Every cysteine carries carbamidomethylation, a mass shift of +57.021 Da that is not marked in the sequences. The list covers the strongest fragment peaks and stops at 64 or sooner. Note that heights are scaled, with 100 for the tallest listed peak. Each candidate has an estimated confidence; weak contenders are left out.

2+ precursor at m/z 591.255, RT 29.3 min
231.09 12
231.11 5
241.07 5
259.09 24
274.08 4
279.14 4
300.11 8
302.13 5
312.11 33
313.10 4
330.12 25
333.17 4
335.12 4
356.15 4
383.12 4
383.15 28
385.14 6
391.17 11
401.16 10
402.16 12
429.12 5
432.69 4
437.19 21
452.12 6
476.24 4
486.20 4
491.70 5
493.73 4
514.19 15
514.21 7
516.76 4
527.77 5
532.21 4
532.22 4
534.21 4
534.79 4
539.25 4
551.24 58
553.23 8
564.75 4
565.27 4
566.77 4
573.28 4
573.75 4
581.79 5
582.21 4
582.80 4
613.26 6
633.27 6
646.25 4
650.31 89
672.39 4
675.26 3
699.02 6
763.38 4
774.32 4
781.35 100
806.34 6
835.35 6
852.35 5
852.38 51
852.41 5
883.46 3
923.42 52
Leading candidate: EEAAMVNMMR
Match confidence: confident, 99%
PTMs: none
Theoretical neutral mass: 1180.5039 Da
Explained intensity: 73%
Backbone bonds with an ion: 6 of 9
Stretches of unproven order: M8-R10
Assigned peaks:
231.09 12 a2
231.11 5 ?
241.07 5 ?
259.09 24 b2
274.08 4 ?
279.14 4 ?
300.11 8 ?
302.13 5 a3
312.11 33 b3-H2O
313.10 4 ?
330.12 25 b3
333.17 4 ?
335.12 4 ?
356.15 4 ?
383.12 4 ?
383.15 28 b4-H2O
385.14 6 ?
391.17 11 y6++
401.16 10 b4
402.16 12 ?
429.12 5 ?
432.69 4 ?
437.19 21 y3
452.12 6 ?
476.24 4 ?
486.20 4 ?
491.70 5 ?
493.73 4 ?
514.19 15 b5-H2O
514.21 7 ?
516.76 4 ?
527.77 5 ?
532.21 4 b5
532.22 4 ?
534.21 4 y4-NH3
534.79 4 ?
539.25 4 ?
551.24 58 y4
553.23 8 ?
564.75 4 ?
565.27 4 ?
566.77 4 ?
573.28 4 ?
573.75 4 ?
581.79 5 ?
582.21 4 ?
582.80 4 ?
613.26 6 b6-H2O
633.27 6 y5-NH3
646.25 4 ?
650.31 89 y5
672.39 4 ?
675.26 3 ?
699.02 6 ?
763.38 4 ?
774.32 4 ?
781.35 100 y6
806.34 6 ?
835.35 6 y7-NH3
852.35 5 ?
852.38 51 y7
852.41 5 ?
883.46 3 ?
923.42 52 y8

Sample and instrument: Cleavage enzyme: trypsin.